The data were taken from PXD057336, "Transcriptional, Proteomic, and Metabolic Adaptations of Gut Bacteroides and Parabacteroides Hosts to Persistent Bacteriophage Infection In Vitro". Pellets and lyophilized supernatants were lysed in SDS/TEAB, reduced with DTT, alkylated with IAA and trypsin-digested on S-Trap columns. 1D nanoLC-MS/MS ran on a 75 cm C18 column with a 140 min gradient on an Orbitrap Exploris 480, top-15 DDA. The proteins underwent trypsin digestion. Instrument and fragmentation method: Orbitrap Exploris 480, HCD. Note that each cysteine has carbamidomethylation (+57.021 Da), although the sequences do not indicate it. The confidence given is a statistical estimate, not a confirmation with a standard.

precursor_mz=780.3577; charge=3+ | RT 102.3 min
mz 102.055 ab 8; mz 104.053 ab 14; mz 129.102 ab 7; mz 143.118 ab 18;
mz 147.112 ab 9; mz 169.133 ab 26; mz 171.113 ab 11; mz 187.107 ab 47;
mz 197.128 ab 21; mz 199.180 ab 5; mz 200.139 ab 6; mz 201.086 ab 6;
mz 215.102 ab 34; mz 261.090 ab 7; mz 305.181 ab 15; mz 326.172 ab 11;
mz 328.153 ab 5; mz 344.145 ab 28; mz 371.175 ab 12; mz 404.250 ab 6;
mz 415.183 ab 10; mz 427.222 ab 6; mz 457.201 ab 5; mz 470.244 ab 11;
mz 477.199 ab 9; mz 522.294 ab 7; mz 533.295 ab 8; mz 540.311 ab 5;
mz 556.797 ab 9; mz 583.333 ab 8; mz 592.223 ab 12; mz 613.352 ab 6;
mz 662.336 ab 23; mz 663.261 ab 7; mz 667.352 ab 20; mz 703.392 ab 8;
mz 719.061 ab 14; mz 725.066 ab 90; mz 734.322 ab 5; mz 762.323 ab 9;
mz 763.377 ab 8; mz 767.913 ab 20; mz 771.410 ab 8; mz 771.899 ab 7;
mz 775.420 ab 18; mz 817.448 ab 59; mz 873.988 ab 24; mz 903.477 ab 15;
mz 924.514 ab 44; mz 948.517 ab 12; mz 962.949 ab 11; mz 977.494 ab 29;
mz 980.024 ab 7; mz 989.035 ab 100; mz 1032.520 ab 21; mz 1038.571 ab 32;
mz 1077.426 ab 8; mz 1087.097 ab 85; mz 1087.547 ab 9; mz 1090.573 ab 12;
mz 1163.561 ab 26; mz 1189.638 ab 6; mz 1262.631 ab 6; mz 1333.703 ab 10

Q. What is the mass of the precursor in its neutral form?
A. In daltons, 2338.051, from (m/z − 1.00728) × 3.

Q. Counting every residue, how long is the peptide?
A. The peptide has 21 residues.

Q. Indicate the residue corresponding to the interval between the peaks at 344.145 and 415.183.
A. The match is alanine (A): gap 71.038, residue mass 71.037.

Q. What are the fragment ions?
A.
| m/z | ion |
|---|---|
| 147.112 | y1 +K |
| 305.181 | y3 +SA |
| 404.250 | y4 +V |
| 533.295 | y5 +E |
| 662.336 | y6 +E |
| 775.420 | y7 +I |
| 903.477 | y8 +Q |
| 1032.520 | y9 +E |
| 1163.561 | y10 +M |
| 1262.631 | y11 +V |
| 962.949 | y17++ |
| 215.102 | b2 +DV |
| 344.145 | b3 +E |
| 415.183 | b4 +A |
| 129.102 | y1-H2O |
| 200.139 | y2-H2O |
| 187.107 | a2 |
| 477.199 | int. PTYD |
| 592.223 | int. PTYDD |
| 663.261 | int. PTYDDA |
| 102.055 | imm E |
| 104.053 | imm M |

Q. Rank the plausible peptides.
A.
1. DVEAPTYDDAVMEQIEEVSAK (very strong)

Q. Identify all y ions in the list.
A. y1, y3, y4, y5, y6, y7, y8, y9, y10, y11 and y17.